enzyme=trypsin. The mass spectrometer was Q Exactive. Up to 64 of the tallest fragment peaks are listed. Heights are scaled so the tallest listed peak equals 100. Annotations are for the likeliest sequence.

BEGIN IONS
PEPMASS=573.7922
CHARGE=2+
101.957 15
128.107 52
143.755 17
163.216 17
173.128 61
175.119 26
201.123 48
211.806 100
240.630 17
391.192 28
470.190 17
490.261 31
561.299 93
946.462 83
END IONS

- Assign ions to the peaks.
  a2 173.128; y1 175.119; b2 201.123; y3 391.192; b5-NH3 470.190; y4 490.261; y5 561.299; y9 946.462

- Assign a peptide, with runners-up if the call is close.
  VTGDNVAVTDR
Chance of being right: 0.99

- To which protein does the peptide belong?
  Amidase enhancer (lytB, Q02113), residues 54 to 64.

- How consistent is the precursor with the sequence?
  Theoretical m/z 573.7911; mass error +1.9 ppm.

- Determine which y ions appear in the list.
  y1, y3, y4, y5 and y9.

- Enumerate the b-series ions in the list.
  b2.